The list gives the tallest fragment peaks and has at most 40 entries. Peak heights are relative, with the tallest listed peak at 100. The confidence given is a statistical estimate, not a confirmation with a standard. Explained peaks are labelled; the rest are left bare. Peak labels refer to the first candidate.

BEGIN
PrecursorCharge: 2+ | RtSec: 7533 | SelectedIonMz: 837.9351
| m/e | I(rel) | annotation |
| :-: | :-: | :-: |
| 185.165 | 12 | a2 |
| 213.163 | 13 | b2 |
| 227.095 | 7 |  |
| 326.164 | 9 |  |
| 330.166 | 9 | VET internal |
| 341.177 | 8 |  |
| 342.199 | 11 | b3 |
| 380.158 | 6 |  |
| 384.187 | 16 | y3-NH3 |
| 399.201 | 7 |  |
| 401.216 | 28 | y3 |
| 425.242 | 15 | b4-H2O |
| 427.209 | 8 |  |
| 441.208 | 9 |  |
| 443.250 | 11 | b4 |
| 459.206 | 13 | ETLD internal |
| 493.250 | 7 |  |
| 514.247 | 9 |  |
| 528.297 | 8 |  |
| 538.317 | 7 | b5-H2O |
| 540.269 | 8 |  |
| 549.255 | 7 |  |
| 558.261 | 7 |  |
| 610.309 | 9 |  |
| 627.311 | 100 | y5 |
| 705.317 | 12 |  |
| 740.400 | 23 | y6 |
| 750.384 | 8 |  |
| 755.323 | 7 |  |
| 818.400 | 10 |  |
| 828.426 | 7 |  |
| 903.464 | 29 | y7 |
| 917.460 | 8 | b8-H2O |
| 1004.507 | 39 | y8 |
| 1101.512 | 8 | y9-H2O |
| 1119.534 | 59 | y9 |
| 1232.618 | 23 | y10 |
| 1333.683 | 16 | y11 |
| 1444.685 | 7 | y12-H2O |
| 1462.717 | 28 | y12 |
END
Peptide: LVETLDTYIPEPER 0.99
Chemical formula: C75H119N17O26
Error: +2.6 ppm
Share of listed intensity explained: 76%
Cleavages seen: 9 of 13
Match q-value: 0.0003
Observed mass: 1673.856 Da

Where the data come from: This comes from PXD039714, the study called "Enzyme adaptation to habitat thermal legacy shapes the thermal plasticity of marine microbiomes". The sample: organism: marine sediment microbial community; material: marine sediment proteome. Proteins were subjected to digestion with trypsin. Mass spectrometer used: TripleTOF 5600.